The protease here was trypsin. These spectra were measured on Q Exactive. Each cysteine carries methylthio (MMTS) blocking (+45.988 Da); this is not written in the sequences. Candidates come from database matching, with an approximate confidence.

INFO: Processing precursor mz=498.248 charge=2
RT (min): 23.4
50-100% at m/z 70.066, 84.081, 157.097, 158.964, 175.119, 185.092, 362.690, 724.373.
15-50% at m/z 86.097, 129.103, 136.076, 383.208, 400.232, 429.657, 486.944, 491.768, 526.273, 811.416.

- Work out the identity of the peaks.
  185.092 [b2], 70.066 [imm(P)], 724.373 [y6], 175.119 [y1], 157.097 [a2], 362.690 [y6^2], 526.273 [y4]

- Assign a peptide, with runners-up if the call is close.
    SPSPTHVDR - 99%

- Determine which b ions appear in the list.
  b2.

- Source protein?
  MAP-homologous protein 1 (MHP1, P43638), residues 174 to 182.

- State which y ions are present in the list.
  y1, y4 and y6.

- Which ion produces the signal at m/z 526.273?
  Identity of m/z 526.273: y4 - the last 4 residues (HVDR), charge 1+.